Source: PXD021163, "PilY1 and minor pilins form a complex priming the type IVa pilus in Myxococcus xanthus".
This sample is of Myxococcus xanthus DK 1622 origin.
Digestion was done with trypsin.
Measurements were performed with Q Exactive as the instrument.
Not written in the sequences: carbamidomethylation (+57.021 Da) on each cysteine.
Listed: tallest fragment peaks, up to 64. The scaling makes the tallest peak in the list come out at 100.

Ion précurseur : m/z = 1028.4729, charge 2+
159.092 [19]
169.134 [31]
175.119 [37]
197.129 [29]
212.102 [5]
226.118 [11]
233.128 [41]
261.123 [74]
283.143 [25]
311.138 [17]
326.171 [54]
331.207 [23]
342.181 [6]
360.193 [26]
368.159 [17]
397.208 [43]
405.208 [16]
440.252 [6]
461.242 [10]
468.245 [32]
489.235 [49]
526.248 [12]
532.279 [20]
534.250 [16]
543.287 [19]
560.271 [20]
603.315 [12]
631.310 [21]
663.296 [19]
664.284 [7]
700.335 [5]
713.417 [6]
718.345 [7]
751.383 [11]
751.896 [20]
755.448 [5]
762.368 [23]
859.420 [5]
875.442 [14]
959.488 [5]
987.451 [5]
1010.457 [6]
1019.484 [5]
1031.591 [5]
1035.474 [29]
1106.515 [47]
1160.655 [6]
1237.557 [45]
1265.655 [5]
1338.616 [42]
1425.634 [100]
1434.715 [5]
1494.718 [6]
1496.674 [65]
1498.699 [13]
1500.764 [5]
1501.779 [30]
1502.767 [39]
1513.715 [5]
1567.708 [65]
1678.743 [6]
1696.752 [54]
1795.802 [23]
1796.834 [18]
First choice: YPVEAASTMACIVEETER [high]
Modifications: only the fixed ones; Share of listed intensity explained: 75%; Bond coverage: 15 of 17; Source protein: Pyruvate kinase (pyk, Q1D6L5); Position in protein: 315-332; Neutral mass: 2054.931 Da
Peak assignments: 1425.634 y(12), 261.123 b(2), 1496.674 y(13), 1567.708 y(14), 1696.752 y(15), 326.171 internal PVE, 489.235 b(4), 1106.515 y(9), 1237.557 y(10), 397.208 internal PVEA, 1338.616 y(11), 233.128 a(2), 175.119 y(1), 468.245 internal PVEAA, 169.134 internal PV-CO, 1035.474 y(8), 197.129 internal PV, 360.193 b(3), 762.368 y(6), 1795.802 y(16), 631.310 b(6), 532.279 a(5), 560.271 b(5), 663.296 y(5), 534.250 y(4), 405.208 y(3), 875.442 y(7), 603.315 a(6), 461.242 a(4), 718.345 b(7), 1678.743 y(15)-H2O, 342.181 b(3)-H2O, 700.335 b(7)-H2O
Probable co-eluting peptide: FYGWPEDEKFLVPDGVR, charge 2, m/z 1027.50; its peaks: 311.138 b(2), 331.207 y(3), 368.159 b(3), 543.287 y(5), 1500.764 y(13)